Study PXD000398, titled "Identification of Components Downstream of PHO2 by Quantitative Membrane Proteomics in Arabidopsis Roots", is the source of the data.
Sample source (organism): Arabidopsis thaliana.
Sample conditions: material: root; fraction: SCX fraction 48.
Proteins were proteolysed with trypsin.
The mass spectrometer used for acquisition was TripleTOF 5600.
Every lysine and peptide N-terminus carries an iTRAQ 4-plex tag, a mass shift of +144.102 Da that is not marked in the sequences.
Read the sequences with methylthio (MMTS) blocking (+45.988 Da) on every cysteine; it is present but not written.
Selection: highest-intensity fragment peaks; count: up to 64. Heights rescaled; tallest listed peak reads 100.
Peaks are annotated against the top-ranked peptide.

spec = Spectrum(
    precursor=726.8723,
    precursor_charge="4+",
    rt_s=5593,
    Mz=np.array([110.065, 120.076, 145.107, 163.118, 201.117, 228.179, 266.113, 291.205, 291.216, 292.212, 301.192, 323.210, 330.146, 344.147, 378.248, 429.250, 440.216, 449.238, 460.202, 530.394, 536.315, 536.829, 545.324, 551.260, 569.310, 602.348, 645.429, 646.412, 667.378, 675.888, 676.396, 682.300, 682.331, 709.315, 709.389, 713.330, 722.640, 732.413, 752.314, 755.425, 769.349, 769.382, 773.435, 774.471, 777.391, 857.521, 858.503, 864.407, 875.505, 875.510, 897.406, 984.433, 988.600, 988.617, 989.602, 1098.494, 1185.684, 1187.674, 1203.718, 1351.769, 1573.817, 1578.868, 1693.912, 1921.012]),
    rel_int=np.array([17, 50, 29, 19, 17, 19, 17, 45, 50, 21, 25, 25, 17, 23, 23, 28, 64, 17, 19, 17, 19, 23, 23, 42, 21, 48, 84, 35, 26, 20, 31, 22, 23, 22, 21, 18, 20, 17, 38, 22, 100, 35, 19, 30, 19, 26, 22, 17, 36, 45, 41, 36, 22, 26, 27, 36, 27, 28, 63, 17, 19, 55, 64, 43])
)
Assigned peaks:
y1 291.216
b3++ 323.210
internal LDD 344.147
b5-H2O++ 429.250
y2 440.216
b2 530.394
b7-H2O++ 536.315
b7++ 545.324
b8++ 602.348
b3 645.429
b9-NH3++ 667.378
b9++ 675.888
b9++ iso1 676.396
y4 682.300
b10++ 732.413
y5-NH3 752.314
y5 769.349
b4 774.471
b5 875.510
y6 897.406
y7 984.433
b6 988.600
y8 1098.494
b8-H2O 1185.684
b11 1578.868
b12 1693.912
b14 1921.012
First choice: KLDETITNFLDDLNSQSNQCK
How sure: 0.99
Modifications: only the fixed ones
Monoisotopic mass: 2903.4370 Da
Bond coverage: 18 of 20
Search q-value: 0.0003
Neutral mass: 2903.460 Da
Order not shown by the fragments: K1-L2, N18-Q19